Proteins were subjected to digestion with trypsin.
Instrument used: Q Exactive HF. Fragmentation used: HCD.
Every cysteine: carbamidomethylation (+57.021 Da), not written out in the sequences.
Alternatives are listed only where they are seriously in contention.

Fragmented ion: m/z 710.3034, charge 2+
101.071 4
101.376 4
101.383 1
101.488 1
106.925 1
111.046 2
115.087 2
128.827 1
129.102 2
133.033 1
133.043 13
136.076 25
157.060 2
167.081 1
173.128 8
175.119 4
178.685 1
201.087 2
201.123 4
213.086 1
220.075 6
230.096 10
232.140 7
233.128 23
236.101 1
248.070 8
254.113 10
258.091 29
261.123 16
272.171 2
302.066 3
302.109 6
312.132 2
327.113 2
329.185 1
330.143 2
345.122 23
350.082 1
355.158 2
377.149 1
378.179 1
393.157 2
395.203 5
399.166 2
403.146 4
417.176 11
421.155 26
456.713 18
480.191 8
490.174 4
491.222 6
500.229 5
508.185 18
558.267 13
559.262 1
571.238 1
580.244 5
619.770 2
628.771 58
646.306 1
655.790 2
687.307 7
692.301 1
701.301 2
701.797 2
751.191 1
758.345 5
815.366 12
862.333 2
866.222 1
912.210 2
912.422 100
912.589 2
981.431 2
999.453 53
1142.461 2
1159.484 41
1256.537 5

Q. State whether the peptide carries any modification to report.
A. No reportable modification.

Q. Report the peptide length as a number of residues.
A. Its length is 12 residues.

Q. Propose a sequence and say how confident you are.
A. YPCSPGAEYYGR
Reliability: 99%

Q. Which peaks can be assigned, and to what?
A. y1 175.119 | y2 232.140 | y3 395.203 | y4 558.267 | y5 687.307 | y6 758.345 | y7 815.366 | y8 912.422 | y8^2 456.713 | y9 999.453 | y9^2 500.229 | y10 1159.484 | y10^2 580.244 | y11 1256.537 | y11^2 628.771 | b2 261.123 | b3 421.155 | b4 508.185 | b8 862.333 | y3-NH3 378.179 | y9-H2O 981.431 | y9-H2O^2 491.222 | y10-NH3 1142.461 | y10-H2O^2 571.238 | y11-H2O^2 619.770 | b3-H2O 403.146 | b4-H2O 490.174 | a2 233.128 | a3 393.157 | a4 480.191 | prec-H2O^2 701.301 | prec-NH3^2 701.797 | AE internal 201.087 | CS-CO internal 220.075 | PC-CO internal 230.096 | CS internal 248.070 | PC internal 258.091 | PCS-H2O internal 327.113 | PCS internal 345.122 | PGAE internal 355.158 | immonium C(cam) 133.043 | immonium Y 136.076

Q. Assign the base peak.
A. Ion: y8. m/z: 912.422. Corresponds to the last 8 residues (PGAEYYGR), charge 1+.

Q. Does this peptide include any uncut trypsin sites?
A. Zero.

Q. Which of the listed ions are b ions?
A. b2, b3, b4 and b8.

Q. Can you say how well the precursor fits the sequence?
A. Calculation gives m/z 710.3035, hence an error of -0.2 ppm.